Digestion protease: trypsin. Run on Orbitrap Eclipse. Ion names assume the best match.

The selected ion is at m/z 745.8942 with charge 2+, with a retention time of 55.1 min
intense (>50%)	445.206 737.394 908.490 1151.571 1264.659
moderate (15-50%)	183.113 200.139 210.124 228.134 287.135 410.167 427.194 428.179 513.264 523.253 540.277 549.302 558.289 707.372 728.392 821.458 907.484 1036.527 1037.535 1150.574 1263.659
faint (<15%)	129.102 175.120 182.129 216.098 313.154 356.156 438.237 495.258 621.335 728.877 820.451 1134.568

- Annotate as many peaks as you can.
  y(1)+ 175.120
a(2)+ 200.139
b(2)-H2O+ 210.124
b(2)+ 228.134
b(4)-NH3+ 438.237
y(5)+ 549.302
y(7)+ 707.372
parent-NH3++ 737.394
y(8)+ 820.451
y(9)+ 907.484
y(10)+ 1036.527
y(11)+ 1150.574
y(12)+ 1263.659

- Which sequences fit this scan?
  QVLNESLSASSLSR
Conf.: 0.99

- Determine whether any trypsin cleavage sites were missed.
  No missed sites.

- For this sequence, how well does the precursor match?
  Calculated m/z: 745.8941; error: +0.1 ppm.